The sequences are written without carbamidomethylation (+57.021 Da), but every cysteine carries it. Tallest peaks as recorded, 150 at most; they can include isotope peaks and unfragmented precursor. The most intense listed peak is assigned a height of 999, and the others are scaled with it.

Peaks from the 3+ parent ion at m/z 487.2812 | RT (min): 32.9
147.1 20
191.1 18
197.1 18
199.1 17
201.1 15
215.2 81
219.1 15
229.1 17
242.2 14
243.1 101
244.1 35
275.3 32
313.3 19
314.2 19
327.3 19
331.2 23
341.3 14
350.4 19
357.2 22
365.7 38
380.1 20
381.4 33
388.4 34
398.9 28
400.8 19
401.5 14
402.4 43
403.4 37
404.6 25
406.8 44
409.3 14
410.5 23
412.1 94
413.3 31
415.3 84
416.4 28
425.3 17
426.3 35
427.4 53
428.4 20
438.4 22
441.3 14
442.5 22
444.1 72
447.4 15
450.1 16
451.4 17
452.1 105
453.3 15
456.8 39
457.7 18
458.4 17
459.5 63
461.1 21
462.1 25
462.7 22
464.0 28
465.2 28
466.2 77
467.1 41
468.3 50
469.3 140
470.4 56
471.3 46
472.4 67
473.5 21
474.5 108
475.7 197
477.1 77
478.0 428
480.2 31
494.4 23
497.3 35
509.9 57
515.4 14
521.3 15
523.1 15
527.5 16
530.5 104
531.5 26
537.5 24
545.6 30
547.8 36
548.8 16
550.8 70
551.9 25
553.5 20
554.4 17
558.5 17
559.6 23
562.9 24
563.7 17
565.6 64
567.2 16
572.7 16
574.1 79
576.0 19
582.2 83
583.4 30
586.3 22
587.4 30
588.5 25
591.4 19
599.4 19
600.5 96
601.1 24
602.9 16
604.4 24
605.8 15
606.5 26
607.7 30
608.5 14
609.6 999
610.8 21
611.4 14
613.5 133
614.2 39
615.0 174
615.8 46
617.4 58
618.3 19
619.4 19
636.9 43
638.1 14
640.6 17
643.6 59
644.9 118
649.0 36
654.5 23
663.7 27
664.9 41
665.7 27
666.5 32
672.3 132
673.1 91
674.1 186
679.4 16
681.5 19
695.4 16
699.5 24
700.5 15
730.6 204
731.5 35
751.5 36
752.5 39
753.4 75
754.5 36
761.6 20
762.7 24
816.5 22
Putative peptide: IISIDTSSLRAAGR
Probability correct: 90%
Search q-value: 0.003
Protein: Nuclear receptor coactivator 1 (Ncoa1, P70365)
Residues: 272-285
Fragment assignments: 215.2 y2-NH3, 412.1 y12+++, 427.4 b4, 428.4 b4 isotope, 530.5 y5, 531.5 y5 isotope, 615.0 b12++, 674.1 y13++, 730.6 y7 or b7

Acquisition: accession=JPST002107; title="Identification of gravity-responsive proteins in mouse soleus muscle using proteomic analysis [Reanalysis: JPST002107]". Source organism: Mus musculus. Proteolysis was carried out with trypsin. Instrument: LTQ Orbitrap Elite (fragmentation by CID). Fragment masses are of low resolution, good to about 0.5 m/z.